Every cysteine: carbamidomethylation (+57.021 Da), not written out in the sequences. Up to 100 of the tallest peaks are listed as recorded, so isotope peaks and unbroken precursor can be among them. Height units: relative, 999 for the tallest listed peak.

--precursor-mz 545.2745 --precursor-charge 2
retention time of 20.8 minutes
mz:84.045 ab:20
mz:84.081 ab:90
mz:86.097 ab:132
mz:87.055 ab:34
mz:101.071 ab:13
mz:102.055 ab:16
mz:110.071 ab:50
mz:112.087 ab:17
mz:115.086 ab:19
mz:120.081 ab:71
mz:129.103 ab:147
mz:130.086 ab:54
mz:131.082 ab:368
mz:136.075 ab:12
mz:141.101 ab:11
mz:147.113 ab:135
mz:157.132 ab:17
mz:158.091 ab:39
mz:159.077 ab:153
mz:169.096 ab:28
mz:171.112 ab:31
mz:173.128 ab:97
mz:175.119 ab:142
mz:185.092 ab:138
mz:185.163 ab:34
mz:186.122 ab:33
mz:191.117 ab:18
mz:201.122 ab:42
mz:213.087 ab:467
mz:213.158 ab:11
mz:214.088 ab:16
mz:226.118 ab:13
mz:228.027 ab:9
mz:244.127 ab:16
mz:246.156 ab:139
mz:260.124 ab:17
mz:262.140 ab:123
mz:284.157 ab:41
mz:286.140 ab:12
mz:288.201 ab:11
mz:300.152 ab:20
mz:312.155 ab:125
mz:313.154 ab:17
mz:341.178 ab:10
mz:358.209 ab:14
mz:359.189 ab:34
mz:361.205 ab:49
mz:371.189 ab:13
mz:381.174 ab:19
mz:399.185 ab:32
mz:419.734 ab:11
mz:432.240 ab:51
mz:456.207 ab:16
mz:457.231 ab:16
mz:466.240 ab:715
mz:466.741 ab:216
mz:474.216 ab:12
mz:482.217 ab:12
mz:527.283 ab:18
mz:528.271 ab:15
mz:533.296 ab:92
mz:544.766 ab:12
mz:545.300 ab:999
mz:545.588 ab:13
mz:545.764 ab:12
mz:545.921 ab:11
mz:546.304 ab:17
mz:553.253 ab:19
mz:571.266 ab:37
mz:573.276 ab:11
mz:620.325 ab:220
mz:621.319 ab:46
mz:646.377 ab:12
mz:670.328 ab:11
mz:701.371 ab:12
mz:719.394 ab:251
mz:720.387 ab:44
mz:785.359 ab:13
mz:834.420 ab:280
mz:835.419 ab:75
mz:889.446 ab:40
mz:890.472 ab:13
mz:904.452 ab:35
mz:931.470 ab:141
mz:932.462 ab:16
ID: SAPDVSTAVDK
P(correct): 99%
Alternative assignments: none found
Chemical formula: C45H76N12O19; Calculated mass: 1088.5350 Da; Bonds covered: 8 of 10; Precursor neutral mass: 1088.534 Da; Residues whose order the peaks leave open: S1-A2, T7-A8
Fragment matches: 84.081 immonium K-NH3, 129.103 y1-H2O, 130.086 y1-NH3, 131.082 a2, 141.101 int AP-CO, 147.113 y1, 159.077 b2, 169.096 int AP, 171.112 int AV, 185.092 int PD-CO, 213.087 int PD, 214.088 int PD isotope, 244.127 y2-H2O, 260.124 int STA, 262.140 y2, 286.140 int AVD, 312.155 int PDV, 361.205 y3, 399.185 int PDVS, 457.231 y9-H2O++, 466.240 y9++, 466.741 y9++ isotope, 533.296 y5, 620.325 y6, 719.394 y7, 834.420 y8, 835.419 y8 isotope, 931.470 y9

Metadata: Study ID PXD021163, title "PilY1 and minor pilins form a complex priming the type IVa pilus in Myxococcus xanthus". The biological source of the sample is Myxococcus xanthus DK 1622. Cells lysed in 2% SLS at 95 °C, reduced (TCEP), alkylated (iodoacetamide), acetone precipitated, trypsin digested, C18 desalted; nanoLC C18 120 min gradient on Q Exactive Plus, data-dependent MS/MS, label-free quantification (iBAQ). Conditions of this sample: strain: DK1622 derivative. The proteins were cleaved with trypsin.